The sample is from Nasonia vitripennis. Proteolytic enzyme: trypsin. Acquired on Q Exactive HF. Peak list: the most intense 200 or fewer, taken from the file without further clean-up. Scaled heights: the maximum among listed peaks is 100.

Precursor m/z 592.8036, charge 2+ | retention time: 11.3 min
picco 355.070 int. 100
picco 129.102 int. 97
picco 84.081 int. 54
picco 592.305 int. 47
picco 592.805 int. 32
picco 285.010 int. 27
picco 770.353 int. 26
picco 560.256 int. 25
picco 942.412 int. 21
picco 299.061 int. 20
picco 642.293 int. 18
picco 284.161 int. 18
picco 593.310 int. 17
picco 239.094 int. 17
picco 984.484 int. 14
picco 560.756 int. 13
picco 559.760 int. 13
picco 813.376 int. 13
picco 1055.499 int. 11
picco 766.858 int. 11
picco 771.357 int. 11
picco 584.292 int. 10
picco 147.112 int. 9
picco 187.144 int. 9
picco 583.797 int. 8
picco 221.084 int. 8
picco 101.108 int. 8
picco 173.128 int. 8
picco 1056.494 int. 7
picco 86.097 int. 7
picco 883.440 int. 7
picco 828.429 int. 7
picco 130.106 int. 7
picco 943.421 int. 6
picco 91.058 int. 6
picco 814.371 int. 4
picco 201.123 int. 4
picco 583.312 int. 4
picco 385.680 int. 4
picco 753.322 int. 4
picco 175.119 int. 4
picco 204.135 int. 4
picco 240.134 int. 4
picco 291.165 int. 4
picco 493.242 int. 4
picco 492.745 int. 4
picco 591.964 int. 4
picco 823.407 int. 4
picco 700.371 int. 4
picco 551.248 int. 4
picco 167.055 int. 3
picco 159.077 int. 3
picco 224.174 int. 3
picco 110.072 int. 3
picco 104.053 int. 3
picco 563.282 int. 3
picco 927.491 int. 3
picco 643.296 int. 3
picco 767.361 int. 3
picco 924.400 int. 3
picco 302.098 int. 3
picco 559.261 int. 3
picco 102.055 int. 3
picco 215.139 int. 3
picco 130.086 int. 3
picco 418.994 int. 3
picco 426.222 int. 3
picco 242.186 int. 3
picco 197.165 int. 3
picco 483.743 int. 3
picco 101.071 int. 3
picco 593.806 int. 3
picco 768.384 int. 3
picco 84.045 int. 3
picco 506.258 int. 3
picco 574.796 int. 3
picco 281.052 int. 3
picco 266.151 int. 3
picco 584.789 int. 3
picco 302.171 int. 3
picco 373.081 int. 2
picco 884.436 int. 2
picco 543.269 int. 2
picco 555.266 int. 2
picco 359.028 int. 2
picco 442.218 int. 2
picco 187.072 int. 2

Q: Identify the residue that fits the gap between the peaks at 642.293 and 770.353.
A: It works out to 128.060, which fits glutamine (Q) (residue mass 128.059).

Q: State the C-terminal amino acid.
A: Arginine, symbol R.

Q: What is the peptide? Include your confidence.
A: {"VTTIQSEGHGR": "near certain, 99%"}

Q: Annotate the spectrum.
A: y1 (175.119) | y4 (426.222) | y5 (555.266) | y6 (642.293) | y7 (770.353) | y7^2 (385.680) | y8 (883.440) | y8^2 (442.218) | y9 (984.484) | y9^2 (492.745) | y10^2 (543.269) | b2 (201.123) | b3 (302.171) | y7-NH3 (753.322) | y9-H2O^2 (483.743) | b3-H2O (284.161) | a2 (173.128) | prec-H2O^2 (583.797) | prec-NH3^2 (584.292) | prec^2 (592.805) | Imm-E-H2O (84.045) | Imm-L/I (86.097) | Imm-Q (101.071) | Imm-E (102.055) | Imm-H (110.072) | y9^2 13C (493.242) | prec-NH3^2 13C (584.789) | prec^2 13C (593.310) | prec^2 13C2 (593.806) | y6 13C (643.296) | y7 13C (771.357) | y8 13C (884.436)
Another precursor seems to contribute: KLESYGSQSGK, 2+, precursor 592.30. Ions: y1 (147.112) | y2 (204.135) | b2 (242.186) | y3 (291.165) | y5 (506.258) | y8 (813.376) | y9 (942.412) | y10 (1055.499)